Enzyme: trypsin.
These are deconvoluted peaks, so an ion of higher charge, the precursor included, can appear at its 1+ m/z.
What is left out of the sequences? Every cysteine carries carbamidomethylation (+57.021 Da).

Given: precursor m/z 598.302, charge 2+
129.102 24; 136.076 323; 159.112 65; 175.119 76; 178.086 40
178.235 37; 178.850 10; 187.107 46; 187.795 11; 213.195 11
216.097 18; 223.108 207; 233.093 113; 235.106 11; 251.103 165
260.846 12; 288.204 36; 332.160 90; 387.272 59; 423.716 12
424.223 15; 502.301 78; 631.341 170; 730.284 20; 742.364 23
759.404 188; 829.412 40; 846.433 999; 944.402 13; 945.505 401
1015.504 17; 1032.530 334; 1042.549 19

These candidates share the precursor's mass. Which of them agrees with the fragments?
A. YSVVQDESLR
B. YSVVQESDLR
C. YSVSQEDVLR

Option C. Count of matched b and y ions: 7 for A, 7 for B and 11 for C.

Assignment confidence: 0.99
Identified fragments:
175.119 y1
288.204 y2
387.272 y3
502.301 y4
631.341 y5
759.404 y6
846.433 y7
423.716 y7++
945.505 y8
1032.530 y9
251.103 b2
742.364 y6-NH3
829.412 y7-NH3
1015.504 y9-NH3
233.093 b2-H2O
332.160 b3-H2O
223.108 a2
159.112 int SV-CO
187.107 int SV
216.097 int SQ
136.076 immonium Y